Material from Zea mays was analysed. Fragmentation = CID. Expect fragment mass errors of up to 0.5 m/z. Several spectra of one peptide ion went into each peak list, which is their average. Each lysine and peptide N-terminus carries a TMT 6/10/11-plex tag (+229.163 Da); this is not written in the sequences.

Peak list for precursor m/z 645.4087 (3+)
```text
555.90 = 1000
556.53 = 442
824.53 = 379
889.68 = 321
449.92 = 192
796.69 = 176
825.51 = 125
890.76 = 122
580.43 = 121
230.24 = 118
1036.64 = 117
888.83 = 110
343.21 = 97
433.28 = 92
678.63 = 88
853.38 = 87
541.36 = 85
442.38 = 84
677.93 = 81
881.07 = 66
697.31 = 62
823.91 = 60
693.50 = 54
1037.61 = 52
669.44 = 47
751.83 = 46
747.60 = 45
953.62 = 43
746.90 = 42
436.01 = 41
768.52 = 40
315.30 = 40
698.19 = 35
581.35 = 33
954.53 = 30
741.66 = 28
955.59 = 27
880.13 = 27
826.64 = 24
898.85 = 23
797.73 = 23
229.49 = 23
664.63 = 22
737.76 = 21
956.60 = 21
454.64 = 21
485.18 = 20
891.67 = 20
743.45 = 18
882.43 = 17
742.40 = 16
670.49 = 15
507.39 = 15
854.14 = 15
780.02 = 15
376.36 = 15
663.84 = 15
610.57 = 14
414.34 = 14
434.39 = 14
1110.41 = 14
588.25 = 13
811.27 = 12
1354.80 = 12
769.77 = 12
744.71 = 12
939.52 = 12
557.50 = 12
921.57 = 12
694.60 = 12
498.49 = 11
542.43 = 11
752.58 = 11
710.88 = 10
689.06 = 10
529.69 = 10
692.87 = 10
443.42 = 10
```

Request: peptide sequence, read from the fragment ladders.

Precursor neutral mass is 1933.204 Da (m/z 645.4087, charge state 3+).

From a start of water plus a proton (19.018), the y ions read from the C-terminal end:
y2 433.28: +414.26 = a gap that may be G + K(+229.16) (this step gives no order)
y3 580.43: +147.15 = F
y4 693.50: +113.07 = L/I
y5 824.53: +131.03 = M
y6 939.52: +114.99 = D
y7 1036.64: +97.12 = P
Gap from the last y ion to MH+: 897.57 = residues left unassigned

b series from the N-terminal end, starting value H+ (1.007):
b1 343.21: +342.20 = L/I with the terminal +229.16
b2 442.38: +99.17 = V
b3 541.36: +98.98 = V

Given the precursor mass, the b ion at 541.36 and the y ion at 1036.64 break bonds that are 357.22 apart: K(+229.16)

So far the sequence reads LVVKPDMLF<gap 414.26>, with masses in place of the unread parts. L stands for leucine or isoleucine, which have the same mass.

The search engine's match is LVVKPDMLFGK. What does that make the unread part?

The gap of 414.26 is GK[+229.1629], calculated 414.279.
Whole peptide: calculated 1933.204 Da, measured 1933.204.

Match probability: 0.99
Fragment ions:
- 315.30: a1
- 343.21: b1
- 433.28: y2
- 434.39: y2+i
- 442.38: b2
- 443.42: b2+i
- 449.92: b4(2+)
- 541.36: b3
- 542.43: b3+i
- 555.90: b6(2+)
- 580.43: y3
- 581.35: y3+i
- 677.93: b8(2+)
- 693.50: y4
- 694.60: y4+i
- 697.31: y8(2+)
- 746.90: y9(2+)
- 796.69: y10(2+)
- 824.53: y5
- 825.51: y5+i
- 939.52: y6
- 1036.64: y7
- 1037.61: y7+i